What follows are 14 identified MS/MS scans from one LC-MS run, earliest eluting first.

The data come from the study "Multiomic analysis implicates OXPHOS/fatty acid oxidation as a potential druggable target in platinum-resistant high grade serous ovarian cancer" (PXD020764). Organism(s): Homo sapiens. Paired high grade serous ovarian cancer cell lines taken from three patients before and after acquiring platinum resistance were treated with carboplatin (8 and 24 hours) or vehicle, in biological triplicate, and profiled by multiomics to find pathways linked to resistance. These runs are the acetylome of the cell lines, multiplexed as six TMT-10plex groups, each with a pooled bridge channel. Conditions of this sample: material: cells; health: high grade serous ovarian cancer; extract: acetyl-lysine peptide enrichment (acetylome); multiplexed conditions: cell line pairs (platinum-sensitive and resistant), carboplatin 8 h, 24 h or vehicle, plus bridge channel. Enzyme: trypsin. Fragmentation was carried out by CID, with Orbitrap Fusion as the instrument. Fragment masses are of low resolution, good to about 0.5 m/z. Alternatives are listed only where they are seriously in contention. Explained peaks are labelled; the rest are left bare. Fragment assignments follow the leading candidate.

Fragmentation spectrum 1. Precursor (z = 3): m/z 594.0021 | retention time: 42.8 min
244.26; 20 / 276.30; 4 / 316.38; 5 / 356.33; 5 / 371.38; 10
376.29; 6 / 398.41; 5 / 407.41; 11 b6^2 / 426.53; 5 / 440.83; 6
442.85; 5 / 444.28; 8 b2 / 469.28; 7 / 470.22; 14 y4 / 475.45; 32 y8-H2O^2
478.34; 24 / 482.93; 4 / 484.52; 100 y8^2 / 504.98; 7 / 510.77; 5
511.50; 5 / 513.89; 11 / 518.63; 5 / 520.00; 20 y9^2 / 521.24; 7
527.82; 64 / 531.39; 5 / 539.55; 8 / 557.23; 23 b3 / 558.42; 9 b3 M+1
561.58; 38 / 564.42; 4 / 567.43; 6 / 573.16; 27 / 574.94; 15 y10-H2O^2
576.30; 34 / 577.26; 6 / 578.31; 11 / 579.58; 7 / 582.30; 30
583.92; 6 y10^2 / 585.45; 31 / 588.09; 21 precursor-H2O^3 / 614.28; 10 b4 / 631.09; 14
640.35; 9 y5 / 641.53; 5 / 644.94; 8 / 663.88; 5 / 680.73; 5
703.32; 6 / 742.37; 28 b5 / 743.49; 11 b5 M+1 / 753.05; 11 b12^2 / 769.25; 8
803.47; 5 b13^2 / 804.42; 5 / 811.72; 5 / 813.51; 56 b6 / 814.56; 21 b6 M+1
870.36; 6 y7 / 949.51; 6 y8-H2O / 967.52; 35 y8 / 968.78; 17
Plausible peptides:
1. [TMT6plex]-ITIGQAPTEK[Acetyl]GHTR - 0.99

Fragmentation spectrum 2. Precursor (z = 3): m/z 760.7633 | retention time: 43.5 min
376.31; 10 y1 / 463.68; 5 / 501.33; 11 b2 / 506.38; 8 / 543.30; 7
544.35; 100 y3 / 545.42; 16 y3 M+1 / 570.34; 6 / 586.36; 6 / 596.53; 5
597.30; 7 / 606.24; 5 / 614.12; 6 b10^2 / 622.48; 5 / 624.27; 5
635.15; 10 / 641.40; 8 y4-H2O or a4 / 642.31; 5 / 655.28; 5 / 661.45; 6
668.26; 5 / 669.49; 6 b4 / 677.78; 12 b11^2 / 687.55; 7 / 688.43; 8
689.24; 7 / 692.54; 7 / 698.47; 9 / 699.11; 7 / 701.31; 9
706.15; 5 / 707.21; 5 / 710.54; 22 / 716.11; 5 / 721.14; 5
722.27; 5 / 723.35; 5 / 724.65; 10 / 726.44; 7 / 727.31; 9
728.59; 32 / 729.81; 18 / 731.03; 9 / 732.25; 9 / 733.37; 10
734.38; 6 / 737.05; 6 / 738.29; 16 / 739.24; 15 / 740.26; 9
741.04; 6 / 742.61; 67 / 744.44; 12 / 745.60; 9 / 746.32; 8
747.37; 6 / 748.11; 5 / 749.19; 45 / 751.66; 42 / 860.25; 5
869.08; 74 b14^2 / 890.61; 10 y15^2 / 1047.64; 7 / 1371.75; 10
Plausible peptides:
1. [TMT6plex]-RDPALNSGVSQK[Acetyl]PDPAK[TMT6plex] - 0.98

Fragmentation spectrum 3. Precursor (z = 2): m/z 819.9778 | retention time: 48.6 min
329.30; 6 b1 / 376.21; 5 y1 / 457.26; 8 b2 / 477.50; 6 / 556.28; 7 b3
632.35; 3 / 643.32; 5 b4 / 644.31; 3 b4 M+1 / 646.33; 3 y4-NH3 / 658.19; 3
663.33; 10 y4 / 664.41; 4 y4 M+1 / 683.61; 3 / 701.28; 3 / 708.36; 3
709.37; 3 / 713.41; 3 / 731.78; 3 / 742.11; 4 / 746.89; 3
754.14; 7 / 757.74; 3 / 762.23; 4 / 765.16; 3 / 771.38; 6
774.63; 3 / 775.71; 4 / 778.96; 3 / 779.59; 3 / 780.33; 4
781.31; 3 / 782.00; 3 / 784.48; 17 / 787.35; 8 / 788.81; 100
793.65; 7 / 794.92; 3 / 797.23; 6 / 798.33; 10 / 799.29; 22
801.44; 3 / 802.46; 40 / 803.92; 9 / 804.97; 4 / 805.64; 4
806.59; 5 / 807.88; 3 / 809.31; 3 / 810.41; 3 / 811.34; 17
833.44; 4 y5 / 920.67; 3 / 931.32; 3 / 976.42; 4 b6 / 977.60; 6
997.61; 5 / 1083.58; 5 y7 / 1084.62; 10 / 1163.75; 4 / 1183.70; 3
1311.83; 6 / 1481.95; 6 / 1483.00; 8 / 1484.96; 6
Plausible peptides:
1. [TMT6plex]-VQVSYK[Acetyl]GETK[TMT6plex] - 0.99

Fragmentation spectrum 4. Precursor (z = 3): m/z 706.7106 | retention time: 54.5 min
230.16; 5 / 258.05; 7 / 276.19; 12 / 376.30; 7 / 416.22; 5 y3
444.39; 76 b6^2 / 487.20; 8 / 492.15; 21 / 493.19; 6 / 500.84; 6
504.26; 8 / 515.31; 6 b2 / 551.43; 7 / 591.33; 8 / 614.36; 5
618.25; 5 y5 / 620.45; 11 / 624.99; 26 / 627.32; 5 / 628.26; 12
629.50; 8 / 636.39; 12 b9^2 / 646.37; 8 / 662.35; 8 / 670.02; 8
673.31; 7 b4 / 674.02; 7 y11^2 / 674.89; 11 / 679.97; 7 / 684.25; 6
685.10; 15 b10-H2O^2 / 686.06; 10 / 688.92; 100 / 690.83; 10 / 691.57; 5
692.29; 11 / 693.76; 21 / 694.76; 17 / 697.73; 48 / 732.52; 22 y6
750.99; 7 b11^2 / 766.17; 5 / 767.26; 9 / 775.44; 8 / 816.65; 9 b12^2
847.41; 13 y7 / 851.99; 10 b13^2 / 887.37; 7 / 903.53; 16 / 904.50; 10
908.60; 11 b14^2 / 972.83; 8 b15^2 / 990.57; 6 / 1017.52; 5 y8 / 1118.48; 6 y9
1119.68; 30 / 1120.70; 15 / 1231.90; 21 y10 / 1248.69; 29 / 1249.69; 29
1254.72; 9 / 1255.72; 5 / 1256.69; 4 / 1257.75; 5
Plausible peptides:
1. [TMT6plex]-RETGVDLTK[Acetyl]DNMALQR - 0.99

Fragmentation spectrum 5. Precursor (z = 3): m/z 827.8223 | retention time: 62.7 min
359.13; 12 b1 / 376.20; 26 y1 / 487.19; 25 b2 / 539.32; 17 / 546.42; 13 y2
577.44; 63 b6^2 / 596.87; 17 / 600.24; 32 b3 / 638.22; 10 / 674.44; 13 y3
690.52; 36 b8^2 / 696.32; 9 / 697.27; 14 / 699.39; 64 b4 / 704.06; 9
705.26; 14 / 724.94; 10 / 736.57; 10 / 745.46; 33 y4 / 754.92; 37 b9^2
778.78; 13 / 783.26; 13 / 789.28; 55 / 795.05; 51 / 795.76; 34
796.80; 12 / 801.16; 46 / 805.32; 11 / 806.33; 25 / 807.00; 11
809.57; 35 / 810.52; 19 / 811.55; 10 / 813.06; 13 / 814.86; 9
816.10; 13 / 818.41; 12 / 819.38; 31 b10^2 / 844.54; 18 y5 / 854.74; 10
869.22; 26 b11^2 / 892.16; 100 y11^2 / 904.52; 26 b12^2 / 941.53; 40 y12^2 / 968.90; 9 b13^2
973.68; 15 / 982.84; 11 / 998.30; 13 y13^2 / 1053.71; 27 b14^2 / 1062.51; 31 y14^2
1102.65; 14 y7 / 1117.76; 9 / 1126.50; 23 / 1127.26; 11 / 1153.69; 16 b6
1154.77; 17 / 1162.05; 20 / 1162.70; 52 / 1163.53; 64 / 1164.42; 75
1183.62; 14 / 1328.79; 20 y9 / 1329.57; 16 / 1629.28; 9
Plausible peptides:
1. [TMT6plex]-EQIVPK[TMT6plex]PEEEVAQK[Acetyl]K[TMT6plex] - 0.99

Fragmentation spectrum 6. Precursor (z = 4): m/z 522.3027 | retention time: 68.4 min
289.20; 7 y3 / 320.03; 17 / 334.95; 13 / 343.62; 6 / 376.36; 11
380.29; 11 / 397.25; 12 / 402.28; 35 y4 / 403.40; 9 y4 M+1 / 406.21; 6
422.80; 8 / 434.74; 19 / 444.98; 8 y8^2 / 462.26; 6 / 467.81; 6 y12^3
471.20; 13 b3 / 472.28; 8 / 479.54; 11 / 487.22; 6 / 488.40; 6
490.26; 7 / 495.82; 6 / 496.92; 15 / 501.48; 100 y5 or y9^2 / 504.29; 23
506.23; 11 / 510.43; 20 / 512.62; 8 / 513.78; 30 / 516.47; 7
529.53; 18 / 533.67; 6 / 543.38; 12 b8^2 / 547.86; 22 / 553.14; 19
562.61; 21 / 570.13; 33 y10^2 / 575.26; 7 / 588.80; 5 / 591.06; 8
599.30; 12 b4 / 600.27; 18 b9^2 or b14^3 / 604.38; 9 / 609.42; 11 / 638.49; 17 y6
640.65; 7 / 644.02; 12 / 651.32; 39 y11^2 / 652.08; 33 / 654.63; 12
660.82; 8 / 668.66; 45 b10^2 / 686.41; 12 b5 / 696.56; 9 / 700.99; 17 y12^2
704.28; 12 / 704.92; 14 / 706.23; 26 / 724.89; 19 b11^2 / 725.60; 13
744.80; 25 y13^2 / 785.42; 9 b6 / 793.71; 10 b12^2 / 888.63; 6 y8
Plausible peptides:
1. [TMT6plex]-LGAQSVYHLHIHVLGGR - 0.99

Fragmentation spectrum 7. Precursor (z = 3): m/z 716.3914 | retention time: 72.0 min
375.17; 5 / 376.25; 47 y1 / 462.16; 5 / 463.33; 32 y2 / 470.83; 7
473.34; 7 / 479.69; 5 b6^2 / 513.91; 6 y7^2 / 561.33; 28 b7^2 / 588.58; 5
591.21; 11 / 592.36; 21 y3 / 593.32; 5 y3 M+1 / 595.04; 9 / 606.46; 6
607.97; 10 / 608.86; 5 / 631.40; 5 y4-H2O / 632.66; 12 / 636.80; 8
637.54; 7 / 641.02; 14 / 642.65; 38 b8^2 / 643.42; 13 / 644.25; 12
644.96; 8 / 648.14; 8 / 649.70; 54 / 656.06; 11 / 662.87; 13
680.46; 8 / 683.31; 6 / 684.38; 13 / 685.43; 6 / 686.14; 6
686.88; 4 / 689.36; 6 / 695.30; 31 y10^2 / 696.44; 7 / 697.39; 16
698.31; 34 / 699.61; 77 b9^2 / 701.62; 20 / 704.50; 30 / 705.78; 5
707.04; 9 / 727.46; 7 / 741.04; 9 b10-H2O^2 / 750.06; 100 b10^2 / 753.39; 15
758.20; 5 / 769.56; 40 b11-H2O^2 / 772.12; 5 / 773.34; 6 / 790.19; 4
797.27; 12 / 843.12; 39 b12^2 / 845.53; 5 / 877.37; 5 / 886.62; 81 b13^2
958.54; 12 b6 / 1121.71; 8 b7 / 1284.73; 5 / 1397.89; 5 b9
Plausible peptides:
1. [TMT6plex]-ETQK[Acetyl]SIYYITGESK[TMT6plex] - 0.99

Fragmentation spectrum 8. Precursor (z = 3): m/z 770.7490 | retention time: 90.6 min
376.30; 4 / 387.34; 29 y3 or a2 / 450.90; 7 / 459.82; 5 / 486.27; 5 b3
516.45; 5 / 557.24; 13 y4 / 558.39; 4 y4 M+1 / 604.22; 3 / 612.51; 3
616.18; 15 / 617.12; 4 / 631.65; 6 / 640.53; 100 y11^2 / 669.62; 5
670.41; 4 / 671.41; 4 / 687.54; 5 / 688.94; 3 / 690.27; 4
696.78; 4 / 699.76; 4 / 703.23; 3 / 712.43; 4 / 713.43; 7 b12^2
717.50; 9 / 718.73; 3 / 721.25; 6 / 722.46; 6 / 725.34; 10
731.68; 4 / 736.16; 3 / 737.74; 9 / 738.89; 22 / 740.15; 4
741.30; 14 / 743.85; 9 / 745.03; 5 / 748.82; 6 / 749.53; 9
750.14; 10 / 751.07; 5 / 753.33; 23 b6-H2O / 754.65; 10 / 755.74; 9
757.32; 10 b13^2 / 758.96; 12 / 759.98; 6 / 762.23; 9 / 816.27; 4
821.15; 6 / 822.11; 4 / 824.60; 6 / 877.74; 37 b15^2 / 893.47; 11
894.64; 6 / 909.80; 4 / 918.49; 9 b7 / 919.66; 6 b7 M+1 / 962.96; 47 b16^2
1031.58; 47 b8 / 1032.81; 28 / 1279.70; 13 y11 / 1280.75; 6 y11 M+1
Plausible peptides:
1. [TMT6plex]-QGAPTSFLPPEASQLK[Acetyl]PDR - 0.90

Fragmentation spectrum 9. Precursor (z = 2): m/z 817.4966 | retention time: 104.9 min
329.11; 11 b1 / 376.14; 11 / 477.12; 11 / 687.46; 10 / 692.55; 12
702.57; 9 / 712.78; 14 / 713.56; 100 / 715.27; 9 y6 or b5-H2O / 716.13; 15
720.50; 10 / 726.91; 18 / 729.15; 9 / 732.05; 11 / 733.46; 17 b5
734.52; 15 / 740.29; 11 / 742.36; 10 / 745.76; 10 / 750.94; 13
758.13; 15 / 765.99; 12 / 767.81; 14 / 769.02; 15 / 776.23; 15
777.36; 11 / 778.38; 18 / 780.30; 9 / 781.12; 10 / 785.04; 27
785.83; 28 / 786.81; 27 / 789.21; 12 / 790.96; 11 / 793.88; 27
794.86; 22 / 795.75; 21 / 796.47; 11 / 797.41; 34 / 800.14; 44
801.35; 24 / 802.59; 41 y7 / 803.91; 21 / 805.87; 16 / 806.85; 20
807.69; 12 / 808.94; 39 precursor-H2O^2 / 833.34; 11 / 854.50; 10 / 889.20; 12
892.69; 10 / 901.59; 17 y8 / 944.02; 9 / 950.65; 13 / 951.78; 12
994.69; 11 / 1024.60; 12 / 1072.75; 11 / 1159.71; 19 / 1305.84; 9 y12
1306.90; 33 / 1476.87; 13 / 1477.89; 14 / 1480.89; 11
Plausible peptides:
1. [TMT6plex]-VFSGLVSTGLK[Acetyl]VR - 0.90

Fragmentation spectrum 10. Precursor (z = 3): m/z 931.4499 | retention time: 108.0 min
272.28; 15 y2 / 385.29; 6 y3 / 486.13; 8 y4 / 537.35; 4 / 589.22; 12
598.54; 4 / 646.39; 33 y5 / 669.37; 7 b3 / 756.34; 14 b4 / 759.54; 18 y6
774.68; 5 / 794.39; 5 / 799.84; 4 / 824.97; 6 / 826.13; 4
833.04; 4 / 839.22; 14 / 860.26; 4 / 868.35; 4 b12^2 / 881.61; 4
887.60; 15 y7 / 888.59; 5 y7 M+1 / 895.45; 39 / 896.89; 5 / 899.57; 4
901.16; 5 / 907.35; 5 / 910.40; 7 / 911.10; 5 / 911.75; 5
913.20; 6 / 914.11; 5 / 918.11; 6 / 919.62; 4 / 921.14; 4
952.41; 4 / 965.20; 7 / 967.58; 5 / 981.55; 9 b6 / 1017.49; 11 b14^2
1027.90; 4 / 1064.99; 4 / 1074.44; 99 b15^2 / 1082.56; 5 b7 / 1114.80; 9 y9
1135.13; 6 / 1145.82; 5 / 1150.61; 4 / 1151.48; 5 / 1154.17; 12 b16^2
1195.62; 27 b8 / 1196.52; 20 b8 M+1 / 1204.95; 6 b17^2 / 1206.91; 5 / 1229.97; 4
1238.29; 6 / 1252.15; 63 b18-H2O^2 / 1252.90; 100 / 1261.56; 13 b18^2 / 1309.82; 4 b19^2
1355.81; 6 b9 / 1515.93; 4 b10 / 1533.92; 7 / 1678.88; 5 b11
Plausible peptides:
1. [TMT6plex]-YEFSPQTLC[Carbamidomethyl]C[Carbamidomethyl]YGK[Acetyl]QLC[Carbamidomethyl]TIPR - 0.99

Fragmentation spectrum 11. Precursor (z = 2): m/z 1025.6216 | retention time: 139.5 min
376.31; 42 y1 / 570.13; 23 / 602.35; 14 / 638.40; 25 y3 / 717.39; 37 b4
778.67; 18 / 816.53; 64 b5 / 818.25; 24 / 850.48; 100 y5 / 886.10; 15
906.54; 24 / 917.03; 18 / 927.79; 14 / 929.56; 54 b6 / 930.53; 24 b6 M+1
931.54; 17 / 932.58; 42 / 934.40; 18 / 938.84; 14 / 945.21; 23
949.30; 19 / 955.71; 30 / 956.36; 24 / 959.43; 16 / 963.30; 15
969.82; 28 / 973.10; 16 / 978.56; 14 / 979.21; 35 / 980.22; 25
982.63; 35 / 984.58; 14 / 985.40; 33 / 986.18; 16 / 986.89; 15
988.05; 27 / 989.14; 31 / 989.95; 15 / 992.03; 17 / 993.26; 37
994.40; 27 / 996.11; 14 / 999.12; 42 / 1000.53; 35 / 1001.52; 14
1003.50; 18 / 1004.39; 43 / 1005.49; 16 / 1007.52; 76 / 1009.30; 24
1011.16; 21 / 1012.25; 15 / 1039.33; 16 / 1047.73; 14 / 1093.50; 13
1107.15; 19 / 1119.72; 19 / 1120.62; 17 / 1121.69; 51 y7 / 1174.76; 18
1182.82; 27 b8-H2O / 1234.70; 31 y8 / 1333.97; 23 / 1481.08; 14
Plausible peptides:
1. [TMT6plex]-NILFVITK[Acetyl]PDVYK[TMT6plex] - 0.99

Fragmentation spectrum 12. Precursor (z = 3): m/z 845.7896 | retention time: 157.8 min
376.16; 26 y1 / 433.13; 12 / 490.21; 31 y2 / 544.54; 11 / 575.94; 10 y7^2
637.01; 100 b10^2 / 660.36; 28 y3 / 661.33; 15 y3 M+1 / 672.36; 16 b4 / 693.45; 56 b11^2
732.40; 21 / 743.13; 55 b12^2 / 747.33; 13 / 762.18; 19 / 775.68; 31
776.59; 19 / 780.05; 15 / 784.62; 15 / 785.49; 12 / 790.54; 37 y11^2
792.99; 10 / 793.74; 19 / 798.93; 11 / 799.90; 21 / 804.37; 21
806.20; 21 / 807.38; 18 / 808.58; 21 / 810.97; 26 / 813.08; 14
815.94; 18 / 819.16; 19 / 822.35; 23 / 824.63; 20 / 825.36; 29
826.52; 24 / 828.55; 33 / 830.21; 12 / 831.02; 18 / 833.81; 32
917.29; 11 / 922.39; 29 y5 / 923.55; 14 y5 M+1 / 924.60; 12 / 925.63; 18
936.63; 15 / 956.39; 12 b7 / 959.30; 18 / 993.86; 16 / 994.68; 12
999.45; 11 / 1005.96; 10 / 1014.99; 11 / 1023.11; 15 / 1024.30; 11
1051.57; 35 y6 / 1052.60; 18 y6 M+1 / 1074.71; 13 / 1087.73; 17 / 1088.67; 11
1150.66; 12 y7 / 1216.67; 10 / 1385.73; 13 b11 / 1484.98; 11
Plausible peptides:
1. [TMT6plex]-LEAELGNMQGLVEDFK[Acetyl]NK[TMT6plex] - 0.99

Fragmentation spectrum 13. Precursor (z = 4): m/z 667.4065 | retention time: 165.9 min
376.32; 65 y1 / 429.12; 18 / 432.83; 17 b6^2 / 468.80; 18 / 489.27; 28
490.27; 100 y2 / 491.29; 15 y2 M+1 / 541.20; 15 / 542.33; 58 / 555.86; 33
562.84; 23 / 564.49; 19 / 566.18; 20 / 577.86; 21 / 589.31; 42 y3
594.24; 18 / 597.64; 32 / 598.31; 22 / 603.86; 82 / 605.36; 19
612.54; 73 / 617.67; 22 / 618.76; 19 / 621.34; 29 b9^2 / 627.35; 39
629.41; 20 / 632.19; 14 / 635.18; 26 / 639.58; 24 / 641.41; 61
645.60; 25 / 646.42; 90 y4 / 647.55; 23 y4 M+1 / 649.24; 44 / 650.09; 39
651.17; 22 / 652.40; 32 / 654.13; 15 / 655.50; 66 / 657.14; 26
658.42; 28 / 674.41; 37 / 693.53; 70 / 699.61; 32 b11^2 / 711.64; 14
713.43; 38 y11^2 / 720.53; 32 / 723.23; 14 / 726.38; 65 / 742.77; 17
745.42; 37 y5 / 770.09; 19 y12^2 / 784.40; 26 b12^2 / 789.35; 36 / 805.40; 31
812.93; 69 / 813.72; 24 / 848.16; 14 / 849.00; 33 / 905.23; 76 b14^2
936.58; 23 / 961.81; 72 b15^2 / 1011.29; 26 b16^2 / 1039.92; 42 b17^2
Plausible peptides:
1. [TMT6plex]-EHALLAYTLGVK[Acetyl]QLIVGVNK[TMT6plex] - 0.99

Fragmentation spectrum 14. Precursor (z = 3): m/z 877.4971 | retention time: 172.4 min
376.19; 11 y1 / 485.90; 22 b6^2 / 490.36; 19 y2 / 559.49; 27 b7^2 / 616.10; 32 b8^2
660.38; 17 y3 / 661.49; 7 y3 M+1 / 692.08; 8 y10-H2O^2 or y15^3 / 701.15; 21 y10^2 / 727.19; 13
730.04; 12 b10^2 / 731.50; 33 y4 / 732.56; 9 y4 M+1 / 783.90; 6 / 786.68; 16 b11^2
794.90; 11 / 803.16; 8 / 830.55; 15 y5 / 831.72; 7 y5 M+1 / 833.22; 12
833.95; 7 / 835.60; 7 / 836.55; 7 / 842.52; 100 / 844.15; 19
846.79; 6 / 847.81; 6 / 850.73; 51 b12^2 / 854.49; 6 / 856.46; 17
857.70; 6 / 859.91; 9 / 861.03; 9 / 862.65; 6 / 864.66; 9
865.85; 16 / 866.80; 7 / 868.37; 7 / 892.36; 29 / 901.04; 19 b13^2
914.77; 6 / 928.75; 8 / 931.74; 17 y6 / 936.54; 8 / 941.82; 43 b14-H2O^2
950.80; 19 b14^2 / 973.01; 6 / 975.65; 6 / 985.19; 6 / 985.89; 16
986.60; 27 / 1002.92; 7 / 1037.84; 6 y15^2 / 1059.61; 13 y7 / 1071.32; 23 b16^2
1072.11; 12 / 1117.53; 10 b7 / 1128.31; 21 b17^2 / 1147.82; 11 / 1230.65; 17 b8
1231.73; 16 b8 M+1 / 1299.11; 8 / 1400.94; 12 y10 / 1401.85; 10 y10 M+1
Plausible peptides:
1. [TMT6plex]-VLDFEHFLPMLQTVAK[Acetyl]NK[TMT6plex] - 0.99